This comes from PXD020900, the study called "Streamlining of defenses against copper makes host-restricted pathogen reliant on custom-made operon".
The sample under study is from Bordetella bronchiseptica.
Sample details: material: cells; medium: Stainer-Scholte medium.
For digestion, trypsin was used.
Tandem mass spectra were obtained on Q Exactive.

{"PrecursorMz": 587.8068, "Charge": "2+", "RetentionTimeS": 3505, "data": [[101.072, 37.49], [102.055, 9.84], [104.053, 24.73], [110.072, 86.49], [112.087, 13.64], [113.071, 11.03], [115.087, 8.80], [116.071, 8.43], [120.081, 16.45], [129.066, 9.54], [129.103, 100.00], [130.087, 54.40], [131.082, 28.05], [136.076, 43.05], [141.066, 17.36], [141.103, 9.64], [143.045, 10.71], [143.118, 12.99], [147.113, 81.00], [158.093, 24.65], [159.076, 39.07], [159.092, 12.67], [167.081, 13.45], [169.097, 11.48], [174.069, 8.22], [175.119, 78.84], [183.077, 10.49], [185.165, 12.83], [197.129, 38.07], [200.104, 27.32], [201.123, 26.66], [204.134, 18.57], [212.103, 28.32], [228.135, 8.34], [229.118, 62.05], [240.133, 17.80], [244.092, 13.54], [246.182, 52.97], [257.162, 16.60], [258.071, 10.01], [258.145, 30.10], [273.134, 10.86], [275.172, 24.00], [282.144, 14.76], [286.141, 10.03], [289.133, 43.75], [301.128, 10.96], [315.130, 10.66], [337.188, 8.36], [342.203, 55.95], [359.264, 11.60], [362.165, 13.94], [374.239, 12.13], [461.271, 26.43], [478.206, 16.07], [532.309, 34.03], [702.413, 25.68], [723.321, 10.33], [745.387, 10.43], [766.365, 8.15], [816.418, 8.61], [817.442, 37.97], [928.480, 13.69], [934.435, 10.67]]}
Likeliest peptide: ASAQDGIASVQK
Probability: 99%
Monoisotopic mass: 1173.5990 Da
Precursor error: +0.1 ppm
Bond coverage: 8 of 11
Source protein: UPF0339 protein BB0445 (BB0445, Q7WQ88)
Protein positions: 36-47
Measured neutral mass: 1173.599 Da
Residues whose order the peaks leave open: A1-S2, A3-Q4, G6-I7
Fragment matches: 101.072 [immonium Q] | 129.103 [y_1-H2O] | 130.087 [y_1-NH3] | 131.082 [a_2] | 141.066 [b_2-H2O] | 147.113 [y_1] | 159.076 [b_2] | 212.103 [b_3-H2O] | 257.162 [y_2-H2O] | 258.145 [y_2-NH3] | 275.172 [y_2] | 286.141 [int DGI] | 315.130 [int AQD] | 374.239 [y_3] | 461.271 [y_4] | 532.309 [y_5] | 702.413 [y_7] | 817.442 [y_8] | 928.480 [y_9-NH3]